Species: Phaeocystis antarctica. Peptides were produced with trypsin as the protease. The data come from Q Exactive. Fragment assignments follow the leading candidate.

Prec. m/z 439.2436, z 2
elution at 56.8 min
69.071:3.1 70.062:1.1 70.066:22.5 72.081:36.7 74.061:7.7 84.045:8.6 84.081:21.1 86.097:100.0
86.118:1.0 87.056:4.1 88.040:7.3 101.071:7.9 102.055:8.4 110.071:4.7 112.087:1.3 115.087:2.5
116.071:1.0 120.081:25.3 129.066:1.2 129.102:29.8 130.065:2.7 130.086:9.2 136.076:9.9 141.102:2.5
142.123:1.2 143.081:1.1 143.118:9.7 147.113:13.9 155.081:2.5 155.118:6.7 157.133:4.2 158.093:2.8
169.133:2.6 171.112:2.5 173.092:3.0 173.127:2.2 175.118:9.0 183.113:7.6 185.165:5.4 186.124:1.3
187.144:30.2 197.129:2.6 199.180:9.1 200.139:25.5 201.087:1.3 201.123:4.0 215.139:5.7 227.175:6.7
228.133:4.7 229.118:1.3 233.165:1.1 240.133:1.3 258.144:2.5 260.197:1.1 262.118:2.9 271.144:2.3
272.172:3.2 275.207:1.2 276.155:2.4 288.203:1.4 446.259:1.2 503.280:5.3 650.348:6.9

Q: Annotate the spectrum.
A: imm L/I at 86.10; y1-H2O at 129.10; a2 at 200.14; imm F at 120.08; imm K-NH3 at 84.08; y1 at 147.11; y1-NH3 at 130.09; imm E-H2O at 84.05; imm E at 102.06; y6 at 650.35; y5 at 503.28; b2 at 228.13; a1 at 87.06; internal FGG at 262.12; y2-H2O at 258.14; y2 at 276.16; y4 at 446.26

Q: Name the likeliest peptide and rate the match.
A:
1. NLFGGLEK	98%

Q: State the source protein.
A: Uncharacterized protein (PANT1444_LOCUS12939, A0A7S0EUG5), residues 156 to 163.

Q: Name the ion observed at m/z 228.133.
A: m/z 228.133 is assigned as b2, that is, the first 2 residues (NL), charge 1+.

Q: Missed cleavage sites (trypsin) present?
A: None.

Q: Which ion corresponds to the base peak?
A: For m/z 86.097, the assignment is imm L/I: the immonium ion of leucine or isoleucine.